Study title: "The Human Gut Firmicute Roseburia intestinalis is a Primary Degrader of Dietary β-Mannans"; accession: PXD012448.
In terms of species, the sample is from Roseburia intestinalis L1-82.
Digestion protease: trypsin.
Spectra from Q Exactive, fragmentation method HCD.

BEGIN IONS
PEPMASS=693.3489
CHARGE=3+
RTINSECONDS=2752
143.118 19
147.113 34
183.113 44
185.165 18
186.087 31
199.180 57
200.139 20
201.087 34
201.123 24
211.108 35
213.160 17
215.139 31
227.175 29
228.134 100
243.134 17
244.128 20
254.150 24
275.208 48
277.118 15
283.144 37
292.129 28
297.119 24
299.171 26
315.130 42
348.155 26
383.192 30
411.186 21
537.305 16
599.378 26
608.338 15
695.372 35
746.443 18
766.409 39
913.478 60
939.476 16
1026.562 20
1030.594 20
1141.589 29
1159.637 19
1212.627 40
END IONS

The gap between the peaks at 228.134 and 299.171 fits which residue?
With a residue mass of 71.037, alanine (A) matches the gap of 71.037.

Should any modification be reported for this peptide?
Modifications to report: none.

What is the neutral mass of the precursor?
Neutral mass: 2077.025 Da; formula: (m/z − 1.00728) × 3.

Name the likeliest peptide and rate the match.
LNAEFYQADIFASAFDKK - almost certain

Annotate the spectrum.
y1 (147.113); y2 (275.208); y4 (537.305); y5 (608.338); y6 (695.372); y7 (766.409); y8 (913.478); y9 (1026.562); y10 (1141.589); y11 (1212.627); b2 (228.134); b3 (299.171); b2-NH3 (211.108); b4-NH3 (411.186); a2 (200.139); internal NA (186.087); internal AE (201.087); internal DK (244.128); internal EF (277.118); internal YQ (292.129); internal NAE-H2O (297.119); internal NAE (315.130); internal AEF (348.155)
Likely interfering peptide: ILEGQVFPELIK (2+), giving b2 (227.175); y5 (599.378); y6 (746.443); y9 (1030.594); y10 (1159.637)